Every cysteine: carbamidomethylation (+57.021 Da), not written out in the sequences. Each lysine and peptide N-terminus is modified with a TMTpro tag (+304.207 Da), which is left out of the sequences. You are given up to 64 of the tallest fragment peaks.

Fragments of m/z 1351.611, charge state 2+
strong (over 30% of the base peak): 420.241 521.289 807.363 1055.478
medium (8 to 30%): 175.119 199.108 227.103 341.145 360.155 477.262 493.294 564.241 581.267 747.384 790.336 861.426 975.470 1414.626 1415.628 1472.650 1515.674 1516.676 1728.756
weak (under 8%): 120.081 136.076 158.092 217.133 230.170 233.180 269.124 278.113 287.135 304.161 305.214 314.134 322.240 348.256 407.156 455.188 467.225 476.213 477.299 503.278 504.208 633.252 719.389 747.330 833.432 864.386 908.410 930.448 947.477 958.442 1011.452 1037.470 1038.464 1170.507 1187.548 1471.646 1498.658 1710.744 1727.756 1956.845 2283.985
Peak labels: 175.12 is y1 +R | 304.16 is y2 +E | 467.23 is y3 +Y | 581.27 is y4 +N | 807.36 is y6 +PE | 908.41 is y7 +T | 1055.48 is y8 +F | 1170.51 is y9 +D | 1414.63 is y11 +PF | 1515.67 is y12 +T | 1727.76 is y14 +PD | 864.39 is y14^2 | 420.24 is b1 +D | 521.29 is b2 +T | 747.38 is b4 +PE | 861.43 is b5 +N | 975.47 is b6 +N | 1187.55 is b8 +PD | 158.09 is y1-NH3 | 287.14 is y2-NH3 | 564.24 is y4-NH3 | 790.34 is y6-NH3 | 1037.47 is y8-H2O | 1498.66 is y12-NH3 | 503.28 is b2-H2O | 958.44 is b6-NH3 | 493.29 is a2 | 719.39 is a4 | 833.43 is a5 | 947.48 is a6 | 199.11 is internal TP | 227.10 is internal PE | 278.11 is internal NY | 314.13 is internal PDT | 341.15 is internal PEN | 360.16 is internal PFD | 407.16 is internal ENY | 455.19 is internal PENN | 504.21 is internal PENY | 633.25 is internal PENYE | 120.08 is immonium F | 136.08 is immonium Y | 305.21 is tag ion | 1038.46 is y8-H2O+i | 1516.68 is y12+i
Candidate sequences:
1) DTPENNPDTPFDFTPENYER (99%)
Modifications: only the fixed ones
Molecular formula: C112[13C]7H169N27[15N]2O43
Backbone bonds with an ion: 15 of 19
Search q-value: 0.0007
Organism: Rattus norvegicus

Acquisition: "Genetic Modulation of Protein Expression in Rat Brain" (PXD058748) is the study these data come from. Taxonomy: Rattus norvegicus. The sample: material: whole brain. The proteins underwent trypsin digestion. Instrument and fragmentation method: Orbitrap Fusion, HCD.